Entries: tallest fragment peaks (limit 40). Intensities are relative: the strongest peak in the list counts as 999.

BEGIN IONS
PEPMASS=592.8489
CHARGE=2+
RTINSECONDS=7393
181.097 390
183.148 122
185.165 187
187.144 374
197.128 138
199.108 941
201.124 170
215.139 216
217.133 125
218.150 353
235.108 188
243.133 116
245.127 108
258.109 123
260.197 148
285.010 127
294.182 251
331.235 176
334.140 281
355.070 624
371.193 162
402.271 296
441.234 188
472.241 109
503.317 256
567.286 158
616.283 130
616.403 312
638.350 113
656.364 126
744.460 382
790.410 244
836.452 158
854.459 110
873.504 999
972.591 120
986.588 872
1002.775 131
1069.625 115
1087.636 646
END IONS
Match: PTIEQLTALAK
How sure: 99%
Other candidates: none
Elemental formula: C53H93N13O17
Monoisotopic mass: 1183.6812 Da
Mass error: +1.7 ppm
Cleavages seen: 9 of 10
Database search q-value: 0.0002
Taxon: Chlorobaculum tepidum
Peak labels: 181.097 = b(2)-H2O | 187.144 = int. TI-CO | 197.128 = int. TI-H2O | 199.108 = b(2) | 201.124 = y(2)-NH3 | 215.139 = int. TI | 218.150 = y(2) | 243.133 = int. IE | 258.109 = int. EQ | 294.182 = b(3)-H2O | 331.235 = y(3) | 371.193 = int. IEQ | 402.271 = y(4) | 441.234 = b(4) | 472.241 = int. TIEQ | 503.317 = y(5) | 616.403 = y(6) | 744.460 = y(7) | 836.452 = b(8)-H2O | 854.459 = b(8) | 873.504 = y(8) | 986.588 = y(9) | 1069.625 = y(10)-H2O | 1087.636 = y(10)

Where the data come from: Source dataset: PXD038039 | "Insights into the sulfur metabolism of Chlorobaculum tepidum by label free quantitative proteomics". Sample species: Chlorobaculum tepidum TLS. Sample details: material: whole cell lysate; time: 40 hours post incubation. Peptides were generated by digestion with trypsin. Spectra were acquired by HCD fragmentation.